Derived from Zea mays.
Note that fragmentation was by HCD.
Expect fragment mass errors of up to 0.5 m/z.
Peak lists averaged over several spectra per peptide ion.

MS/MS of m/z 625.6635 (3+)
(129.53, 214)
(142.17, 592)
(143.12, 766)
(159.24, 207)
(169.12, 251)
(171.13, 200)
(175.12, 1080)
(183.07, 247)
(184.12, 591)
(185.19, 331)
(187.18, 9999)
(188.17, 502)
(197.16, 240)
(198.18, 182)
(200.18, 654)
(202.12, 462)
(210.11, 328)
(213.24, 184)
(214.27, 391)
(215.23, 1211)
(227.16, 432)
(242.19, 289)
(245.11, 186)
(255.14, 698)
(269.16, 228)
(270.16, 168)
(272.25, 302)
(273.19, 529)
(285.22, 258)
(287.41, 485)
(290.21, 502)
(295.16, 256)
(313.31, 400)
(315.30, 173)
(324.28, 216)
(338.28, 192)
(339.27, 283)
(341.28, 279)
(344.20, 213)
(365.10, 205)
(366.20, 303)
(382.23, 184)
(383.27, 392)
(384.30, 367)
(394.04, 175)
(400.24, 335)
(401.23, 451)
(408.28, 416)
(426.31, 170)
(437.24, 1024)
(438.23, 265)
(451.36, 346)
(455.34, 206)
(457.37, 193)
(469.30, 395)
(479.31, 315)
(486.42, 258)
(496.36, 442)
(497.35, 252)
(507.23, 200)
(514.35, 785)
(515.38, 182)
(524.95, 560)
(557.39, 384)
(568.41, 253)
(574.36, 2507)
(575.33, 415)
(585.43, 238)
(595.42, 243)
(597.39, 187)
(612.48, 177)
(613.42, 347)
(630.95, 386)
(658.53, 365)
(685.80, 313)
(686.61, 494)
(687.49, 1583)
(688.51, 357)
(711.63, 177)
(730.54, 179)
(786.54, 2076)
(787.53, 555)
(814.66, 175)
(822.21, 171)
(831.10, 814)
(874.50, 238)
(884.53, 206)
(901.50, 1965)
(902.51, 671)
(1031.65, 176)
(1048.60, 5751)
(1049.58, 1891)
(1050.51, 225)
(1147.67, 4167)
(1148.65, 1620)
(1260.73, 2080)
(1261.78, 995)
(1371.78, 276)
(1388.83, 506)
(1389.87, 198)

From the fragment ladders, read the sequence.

Precursor (3+) at m/z 625.6635: neutral mass 1873.969 Da.

y ions read from the C-terminal end; the starting point is water plus a proton (19.018):
y1 175.12: +156.10 = R
y2 290.21: +115.09 = D
y3 437.24: +147.03 = F
y4 574.36: +137.12 = H
y5 687.49: +113.13 = L/I
y6 786.54: +99.05 = V
y7 901.50: +114.96 = D
y8 1048.60: +147.10 = F
y9 1147.67: +99.07 = V
y10 1260.73: +113.06 = L/I
y11 1388.83: +128.10 = K/Q
From the final y ion to the whole peptide (MH+): 486.15 = a gap, not read here

Sequence with mass gaps: <486.15>(K/Q)LVFDVLHFDR. Leu and Ile weigh the same, so both are written L.

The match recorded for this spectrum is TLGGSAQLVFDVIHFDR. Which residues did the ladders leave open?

TLGGSA weighs 486.244, for the gap of 486.15.
Calculated mass 1873.969 Da; observed 1873.969 Da.

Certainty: high
Identified fragments: 187.18 is a2, 1048.60 is y8, 1147.67 is y9, 574.36 is y4, 1260.73 is y10, 786.54 is y6, 901.50 is y7, 1049.58 is y8 13C, 1148.65 is y9 13C, 687.49 is y5, 215.23 is b2, 175.12 is y1, 437.24 is y3, 1261.78 is y10 13C, 831.10 is y15(2+), 902.51 is y7 13C, 524.95 is y8(2+), 787.53 is y6 13C, 273.19 is y2-NH3, 1388.83 is y11, 290.21 is y2, 575.33 is y4 13C, 469.30 is b6-H2O, 630.95 is y10(2+), 688.51 is y5 13C, 1371.78 is y11-NH3, 438.23 is y3 13C, 197.16 is b2-H2O, 884.53 is y7-NH3, 1389.87 is y11 13C